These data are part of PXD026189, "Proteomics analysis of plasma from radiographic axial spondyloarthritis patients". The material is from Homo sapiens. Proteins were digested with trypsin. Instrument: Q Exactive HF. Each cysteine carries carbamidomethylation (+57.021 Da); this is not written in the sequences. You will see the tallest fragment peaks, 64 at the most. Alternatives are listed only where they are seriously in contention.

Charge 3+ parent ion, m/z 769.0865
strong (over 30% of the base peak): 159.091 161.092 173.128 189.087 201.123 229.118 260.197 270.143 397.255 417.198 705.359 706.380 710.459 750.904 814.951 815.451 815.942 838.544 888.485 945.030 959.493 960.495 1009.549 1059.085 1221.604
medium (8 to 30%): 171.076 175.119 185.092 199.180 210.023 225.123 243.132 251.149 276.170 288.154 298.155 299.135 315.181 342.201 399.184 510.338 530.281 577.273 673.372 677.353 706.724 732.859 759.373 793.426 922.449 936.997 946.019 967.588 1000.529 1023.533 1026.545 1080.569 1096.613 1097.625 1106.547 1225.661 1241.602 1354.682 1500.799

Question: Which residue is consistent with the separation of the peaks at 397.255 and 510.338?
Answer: That is a gap of 113.083, so it matches leucine or isoleucine (L/I) (residue mass 113.084).

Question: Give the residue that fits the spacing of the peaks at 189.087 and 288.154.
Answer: Delta = 99.067; match: valine (V) (residue mass 99.068).

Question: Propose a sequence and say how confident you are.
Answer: STVELFKFQEEEKSLLHLK
Confidence: very strong, 99%

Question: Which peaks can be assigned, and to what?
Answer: 161.09 = a2, 171.08 = b2-H2O, 173.13 = internal-TV-CO, 189.09 = b2, 201.12 = internal-TV, 225.12 = internal-EL-H2O, 229.12 = internal-VE, 243.13 = internal-EL, 251.15 = internal-LH, 260.20 = y2, 270.14 = b3-H2O, 276.17 = internal-FK, 288.15 = b3, 342.20 = internal-VEL, 397.26 = y3, 399.18 = b4-H2O, 417.20 = b4, 510.34 = y4, 530.28 = b5, 673.37 = y16³⁺, 677.35 = b6, 710.46 = y6, 750.90 = y12²⁺, 814.95 = y13²⁺, 815.45 = y13²⁺ 13C, 838.54 = y7, 888.49 = y14²⁺, 945.03 = y15²⁺, 967.59 = y8, 1009.55 = y16²⁺, 1023.53 = b17²⁺, 1059.09 = y17²⁺, 1080.57 = b9, 1225.66 = y10, 1500.80 = y12